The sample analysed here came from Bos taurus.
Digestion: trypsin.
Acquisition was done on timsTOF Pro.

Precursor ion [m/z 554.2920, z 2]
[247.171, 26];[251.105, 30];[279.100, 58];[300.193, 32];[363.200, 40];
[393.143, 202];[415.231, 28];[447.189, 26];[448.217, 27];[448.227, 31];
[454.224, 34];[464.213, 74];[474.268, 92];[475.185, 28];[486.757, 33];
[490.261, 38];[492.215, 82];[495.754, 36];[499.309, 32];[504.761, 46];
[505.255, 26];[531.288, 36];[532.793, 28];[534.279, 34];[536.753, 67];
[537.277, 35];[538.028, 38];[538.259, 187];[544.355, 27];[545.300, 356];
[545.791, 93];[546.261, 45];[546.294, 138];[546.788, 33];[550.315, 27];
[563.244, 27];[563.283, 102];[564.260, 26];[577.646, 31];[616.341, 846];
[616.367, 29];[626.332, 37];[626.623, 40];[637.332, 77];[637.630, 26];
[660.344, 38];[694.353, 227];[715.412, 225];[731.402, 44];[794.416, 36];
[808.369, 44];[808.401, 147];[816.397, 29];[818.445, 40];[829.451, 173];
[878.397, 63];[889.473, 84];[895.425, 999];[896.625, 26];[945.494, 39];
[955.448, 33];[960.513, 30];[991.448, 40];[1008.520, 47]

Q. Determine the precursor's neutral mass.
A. In daltons, 1106.569, from (m/z − 1.00728) × 2.

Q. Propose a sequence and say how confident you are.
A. VLSNGVEFSR 99%

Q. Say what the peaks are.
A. y_8+ at 895.425, y_6+ at 694.353, y_4+ at 538.259, y_7+ at 808.401, y_5+ at 637.332, y_8-NH3+ at 878.397, y_9+ at 1008.520, y_9++ at 504.761, y_9-H2O++ at 495.754, b_5-NH3+ at 454.224, b_3+ at 300.193, y_8++ at 448.217

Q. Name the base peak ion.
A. At m/z 895.425 the ion is y_8+, which denotes the last 8 residues (SNGVEFSR), charge 1+.

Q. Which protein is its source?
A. Galactose mutarotase (GALM, Q5EA79), residues 122 to 131.

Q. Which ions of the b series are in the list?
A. b3.

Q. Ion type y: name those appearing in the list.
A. y4, y5, y6, y7, y8 and y9.